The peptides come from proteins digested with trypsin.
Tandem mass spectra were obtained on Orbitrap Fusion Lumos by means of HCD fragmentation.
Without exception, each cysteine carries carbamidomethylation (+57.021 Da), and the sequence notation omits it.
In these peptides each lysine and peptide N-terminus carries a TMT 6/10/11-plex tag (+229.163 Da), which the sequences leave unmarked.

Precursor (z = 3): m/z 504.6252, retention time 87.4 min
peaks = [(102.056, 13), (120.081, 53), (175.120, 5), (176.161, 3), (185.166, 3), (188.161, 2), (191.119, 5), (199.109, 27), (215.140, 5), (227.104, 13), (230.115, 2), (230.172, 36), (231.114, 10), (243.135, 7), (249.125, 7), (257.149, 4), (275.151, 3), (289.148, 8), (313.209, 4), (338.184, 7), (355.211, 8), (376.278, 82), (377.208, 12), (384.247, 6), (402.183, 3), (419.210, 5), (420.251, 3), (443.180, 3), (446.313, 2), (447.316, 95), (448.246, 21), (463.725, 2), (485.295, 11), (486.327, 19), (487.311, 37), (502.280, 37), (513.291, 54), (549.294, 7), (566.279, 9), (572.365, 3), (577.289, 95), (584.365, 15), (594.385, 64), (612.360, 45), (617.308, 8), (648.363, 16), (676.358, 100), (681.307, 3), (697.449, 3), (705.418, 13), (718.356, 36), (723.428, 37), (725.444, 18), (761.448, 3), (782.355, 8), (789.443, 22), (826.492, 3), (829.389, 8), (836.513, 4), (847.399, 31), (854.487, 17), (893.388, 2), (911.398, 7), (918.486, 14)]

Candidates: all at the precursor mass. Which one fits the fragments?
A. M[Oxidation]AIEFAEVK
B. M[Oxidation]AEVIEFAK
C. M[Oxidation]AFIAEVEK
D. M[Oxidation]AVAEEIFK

M[Oxidation]AEVIEFAK, listed as B.

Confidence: 0.99
Assignments:
376.278 → y1
447.316 → y2
594.385 → y3
723.428 → y4
836.513 → y5
377.208 → b1
448.246 → b2
577.289 → b3
676.358 → b4
789.443 → b5
918.486 → b6
705.418 → y4-H2O
384.247 → b2-CH4SO
513.291 → b3-CH4SO
612.360 → b4-CH4SO
725.444 → b5-CH4SO
854.487 → b6-CH4SO
420.251 → a2
549.294 → a3
648.363 → a4
761.448 → a5
215.140 → int. IE-CO
243.135 → int. IE
102.056 → imm E
120.081 → imm F
230.172 → cleaved tag